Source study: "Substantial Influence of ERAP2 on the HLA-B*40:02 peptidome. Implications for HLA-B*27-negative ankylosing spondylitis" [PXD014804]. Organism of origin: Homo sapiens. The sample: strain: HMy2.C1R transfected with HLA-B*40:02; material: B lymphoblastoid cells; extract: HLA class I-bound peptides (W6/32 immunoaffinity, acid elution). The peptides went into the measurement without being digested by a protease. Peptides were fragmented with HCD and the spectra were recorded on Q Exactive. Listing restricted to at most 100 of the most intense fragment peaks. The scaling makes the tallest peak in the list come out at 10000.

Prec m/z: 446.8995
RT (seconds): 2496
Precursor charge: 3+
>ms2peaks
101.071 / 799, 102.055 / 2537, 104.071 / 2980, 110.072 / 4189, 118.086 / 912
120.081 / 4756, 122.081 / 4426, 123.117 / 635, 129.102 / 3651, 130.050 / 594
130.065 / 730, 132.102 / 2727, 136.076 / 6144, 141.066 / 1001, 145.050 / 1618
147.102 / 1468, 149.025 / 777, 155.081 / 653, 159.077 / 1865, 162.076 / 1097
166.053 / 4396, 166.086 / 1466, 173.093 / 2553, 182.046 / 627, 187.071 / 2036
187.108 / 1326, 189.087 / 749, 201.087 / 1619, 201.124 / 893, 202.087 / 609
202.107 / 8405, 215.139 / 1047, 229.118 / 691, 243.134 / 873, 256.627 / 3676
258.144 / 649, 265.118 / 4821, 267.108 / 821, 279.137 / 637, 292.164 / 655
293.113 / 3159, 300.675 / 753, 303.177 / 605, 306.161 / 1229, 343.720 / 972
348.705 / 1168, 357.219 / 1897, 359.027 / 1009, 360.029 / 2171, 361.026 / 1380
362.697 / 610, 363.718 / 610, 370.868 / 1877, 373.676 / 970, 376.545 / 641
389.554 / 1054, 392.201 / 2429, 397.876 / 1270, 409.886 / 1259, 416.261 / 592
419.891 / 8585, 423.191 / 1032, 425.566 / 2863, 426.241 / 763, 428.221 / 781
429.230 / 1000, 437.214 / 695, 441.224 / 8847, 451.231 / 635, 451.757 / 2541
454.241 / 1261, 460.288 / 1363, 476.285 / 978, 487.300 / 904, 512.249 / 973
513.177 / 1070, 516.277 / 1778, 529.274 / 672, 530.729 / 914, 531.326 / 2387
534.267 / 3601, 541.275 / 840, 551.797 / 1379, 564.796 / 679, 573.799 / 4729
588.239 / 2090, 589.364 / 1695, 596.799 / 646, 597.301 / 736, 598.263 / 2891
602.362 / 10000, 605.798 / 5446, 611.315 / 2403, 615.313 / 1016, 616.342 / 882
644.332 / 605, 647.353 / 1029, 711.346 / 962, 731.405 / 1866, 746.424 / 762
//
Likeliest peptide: KERDVIM[Oxidation]REF (confidence 99%)
PTMs: oxidation on M7; Monoisotopic mass: 1337.6762 Da; Mass error: +0.4 ppm; Intensity explained: 27%; Backbone bonds with an ion: 7 of 9; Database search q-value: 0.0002; Residues whose order the peaks leave open: R3-D4, R8-E9
Fragment annotation:
m/z 441.224: p-NH3+++
m/z 605.798: y9++
m/z 120.081: imm(F)
m/z 573.799: y9-CH4SO++
m/z 256.627: b4-NH3++
m/z 534.267: y4-CH4SO
m/z 598.263: y4
m/z 425.566: p-CH4SO+++
m/z 102.055: imm(E)
m/z 611.315: b5-NH3
m/z 166.086: y1
m/z 306.161: b5-NH3++
m/z 647.353: y5-CH4SO
m/z 512.249: b4-NH3
m/z 711.346: y5
m/z 541.275: y8++
m/z 597.301: y9-H2O++ M+1
m/z 529.274: b4
m/z 258.144: b2
m/z 596.799: y9-H2O++
m/z 451.231: y3
m/z 362.697: b6-NH3++